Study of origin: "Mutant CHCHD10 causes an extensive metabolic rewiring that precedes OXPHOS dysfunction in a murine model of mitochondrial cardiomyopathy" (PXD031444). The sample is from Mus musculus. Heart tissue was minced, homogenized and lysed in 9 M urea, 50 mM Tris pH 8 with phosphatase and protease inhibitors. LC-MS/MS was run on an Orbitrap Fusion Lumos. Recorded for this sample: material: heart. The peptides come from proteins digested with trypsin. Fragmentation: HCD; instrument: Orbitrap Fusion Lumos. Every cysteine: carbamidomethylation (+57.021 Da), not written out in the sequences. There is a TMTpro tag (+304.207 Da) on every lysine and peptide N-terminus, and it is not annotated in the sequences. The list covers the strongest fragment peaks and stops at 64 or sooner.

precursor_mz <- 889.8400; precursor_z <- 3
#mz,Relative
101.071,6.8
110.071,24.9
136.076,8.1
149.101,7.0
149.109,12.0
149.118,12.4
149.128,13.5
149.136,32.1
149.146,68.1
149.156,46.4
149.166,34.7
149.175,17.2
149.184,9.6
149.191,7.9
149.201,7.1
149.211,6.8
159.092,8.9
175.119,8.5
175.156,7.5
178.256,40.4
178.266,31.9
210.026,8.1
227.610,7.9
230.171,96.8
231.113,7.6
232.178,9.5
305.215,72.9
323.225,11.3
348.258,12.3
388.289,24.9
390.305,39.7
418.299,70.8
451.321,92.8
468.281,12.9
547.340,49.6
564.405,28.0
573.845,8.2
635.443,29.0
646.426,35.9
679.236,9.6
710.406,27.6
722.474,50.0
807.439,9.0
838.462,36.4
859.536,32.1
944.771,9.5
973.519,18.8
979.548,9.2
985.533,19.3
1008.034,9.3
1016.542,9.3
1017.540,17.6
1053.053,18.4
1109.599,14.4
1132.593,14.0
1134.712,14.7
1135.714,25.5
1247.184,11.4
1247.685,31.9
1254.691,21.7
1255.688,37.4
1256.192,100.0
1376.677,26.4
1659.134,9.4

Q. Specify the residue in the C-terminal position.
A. Lysine (K)

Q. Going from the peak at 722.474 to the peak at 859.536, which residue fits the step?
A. Delta = 137.062; match: histidine (H) (residue mass 137.059).

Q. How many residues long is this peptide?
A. A total of 14 residues.

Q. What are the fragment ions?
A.
- y1 +K, 451.321
- y2 +I, 564.405
- y3 +A, 635.443
- y4 +S, 722.474
- y5 +H, 859.536
- y6++ +K, 646.426
- y11++, 979.548
- b1 +I, 418.299
- b2 +E, 547.340
- b3 +Y, 710.406
- b4 +Q, 838.462
- b5 +F, 985.533
- b6 +F, 1132.593
- b8 +ED, 1376.677
- b10++ +KH, 973.519
- b11-H2O++, 1008.034
- a1, 390.305
- Q immonium, 101.071
- H immonium, 110.071
- Y immonium, 136.076
- whole tag, 305.215

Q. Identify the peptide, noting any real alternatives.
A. IEYQFFEDKHSAIK
How sure: firm, 99%